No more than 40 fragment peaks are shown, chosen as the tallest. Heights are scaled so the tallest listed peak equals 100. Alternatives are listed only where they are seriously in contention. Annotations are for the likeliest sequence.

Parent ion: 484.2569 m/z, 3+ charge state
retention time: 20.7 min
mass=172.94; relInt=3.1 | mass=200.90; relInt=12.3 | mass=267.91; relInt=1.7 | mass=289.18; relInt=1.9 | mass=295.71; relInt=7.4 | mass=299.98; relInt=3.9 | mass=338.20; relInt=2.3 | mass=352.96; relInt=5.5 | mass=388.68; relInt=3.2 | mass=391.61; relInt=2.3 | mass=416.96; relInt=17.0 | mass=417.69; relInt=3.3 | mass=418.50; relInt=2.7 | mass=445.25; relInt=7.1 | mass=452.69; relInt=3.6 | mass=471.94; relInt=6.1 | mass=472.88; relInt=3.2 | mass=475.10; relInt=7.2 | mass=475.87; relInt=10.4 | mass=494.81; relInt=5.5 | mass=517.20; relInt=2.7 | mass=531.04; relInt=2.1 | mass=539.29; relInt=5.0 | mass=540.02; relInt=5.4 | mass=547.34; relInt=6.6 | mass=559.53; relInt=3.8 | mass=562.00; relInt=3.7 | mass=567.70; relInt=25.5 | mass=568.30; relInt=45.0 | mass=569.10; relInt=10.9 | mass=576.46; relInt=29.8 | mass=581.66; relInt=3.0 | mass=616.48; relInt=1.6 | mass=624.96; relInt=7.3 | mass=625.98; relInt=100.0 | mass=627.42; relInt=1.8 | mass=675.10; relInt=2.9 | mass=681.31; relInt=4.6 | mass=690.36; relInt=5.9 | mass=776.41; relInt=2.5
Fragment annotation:
494.81: y9 2+
576.46: y10 2+ +Y
625.98: y11 2+ +V
690.36: y12 2+ +E
200.90: b2 +AE
299.98: b3 +V
562.00: b5 +YV
452.69: b8 2+ +LTK
517.20: b9 2+ +E
581.66: b10 2+ +E
172.94: a2
567.70: y10-NH3 2+ or y10-H2O 2+
Sequence: AEVYVLTKEEGGR
Assignment confidence: 99%
Precursor error: +1.7 ppm | Explained intensity: 52% | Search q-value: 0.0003 | Source protein: Elongation factor Tu (tuf, B2UQY9) | Position in protein: 307-319 | Protein's organism: Akkermansia muciniphila | Neutral mass: 1449.749 Da

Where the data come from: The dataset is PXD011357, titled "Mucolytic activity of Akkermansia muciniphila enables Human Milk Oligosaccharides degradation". Species sampled: Akkermansia muciniphila ATCC BAA-835. Peptides were produced with trypsin as the protease. Fragmentation was carried out by CID, with LTQ Orbitrap as the instrument. MS2 resolution: low (0.5 m/z tolerance).